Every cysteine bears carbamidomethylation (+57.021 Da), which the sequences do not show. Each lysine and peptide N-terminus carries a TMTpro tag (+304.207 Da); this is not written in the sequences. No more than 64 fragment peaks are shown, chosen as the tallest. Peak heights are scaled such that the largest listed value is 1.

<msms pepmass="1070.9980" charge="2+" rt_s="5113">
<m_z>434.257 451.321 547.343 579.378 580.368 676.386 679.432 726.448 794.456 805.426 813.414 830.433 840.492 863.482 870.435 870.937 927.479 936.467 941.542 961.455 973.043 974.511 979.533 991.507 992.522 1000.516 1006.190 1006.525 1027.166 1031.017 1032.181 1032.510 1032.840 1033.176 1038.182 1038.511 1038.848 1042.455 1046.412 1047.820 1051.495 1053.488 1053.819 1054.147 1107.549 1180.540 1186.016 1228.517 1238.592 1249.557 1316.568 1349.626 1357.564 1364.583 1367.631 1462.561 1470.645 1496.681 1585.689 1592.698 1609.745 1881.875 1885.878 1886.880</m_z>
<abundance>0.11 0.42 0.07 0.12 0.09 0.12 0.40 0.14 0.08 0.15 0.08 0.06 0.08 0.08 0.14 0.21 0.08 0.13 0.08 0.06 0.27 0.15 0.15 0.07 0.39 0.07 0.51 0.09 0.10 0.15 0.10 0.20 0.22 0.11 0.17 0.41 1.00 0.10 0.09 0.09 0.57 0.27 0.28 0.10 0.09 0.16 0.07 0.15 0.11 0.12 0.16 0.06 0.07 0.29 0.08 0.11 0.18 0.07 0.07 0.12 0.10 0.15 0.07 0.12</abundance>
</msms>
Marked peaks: y1 (451.321), y2 (580.368), y3 (679.432), y4 (794.456), y5 (961.455), b1 (434.257), b2 (547.343), b3 (676.386), b4 (805.426), b5 (936.467), b6 (1051.495), b7 (1180.540), b9 (1462.561), y5-H3PO4 (863.482), y6-H3PO4 (992.522), y7-H3PO4 (1107.549), y8-H3PO4 (1238.592), y9-H3PO4 (1367.631), y10-H3PO4 (1496.681), y11-H3PO4 (1609.745), b8-H3PO4 (1249.557), b9-H3PO4 (1364.583), b11-H3PO4 (1592.698)
Peptide: ELEEMDES[+79.9663]DVEK
Posterior probability: 99%
PTMs: phosphorylation on S8 | Elemental formula: C74[13C]14H144N15[15N]4O37PS | Precursor error: +1.6 ppm | Cleavages seen: 11 of 11 | Protein: Mature parasite-infected erythrocyte surface antigen (PF3D7_0500800, Q8I492) | Position in protein: 170-181 | Neutral mass: 2139.981 Da | Residues the ladder does not order: none

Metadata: Sampled organism(s): Plasmodium falciparum 3D7. The study examines how stimulation loop phosphorylation (T695) and cGMP binding regulate the Plasmodium falciparum cGMP-dependent protein kinase PKG during egress. Schizonts from a PKG-GFP control line and rapamycin-treated T695A and T695E mutant lines were synchronised with compound 2, released for 15 minutes, and profiled by TMTpro 18-plex phosphoproteomics. All conditions are mixed in each run. Saponin-lysed schizonts, urea extraction, LysC/trypsin digestion, TMTpro 18-plex labelling, SMOAC (TiO2 and Fe-NTA) phosphopeptide enrichment, high-pH reversed-phase fractionation; nanoLC on 50 cm EASY-Spray column, Orbitrap DDA with HCD MS2 and SPS MS3. The sample: strain: 3D7; material: schizonts; treatment: compound 2 for 2 h then washout for 15 min; extract: phosphopeptides (SMOAC TiO2 and Fe-NTA), high pH reversed-phase fraction; tmt mix: PKG-GFP control, pkg T695A and pkg T695E lines (rapamycin treated), 3 biological x 2 technical replicates; fraction: 4. Proteolytic enzyme: trypsin. How were the spectra acquired? On Orbitrap Eclipse, using CID.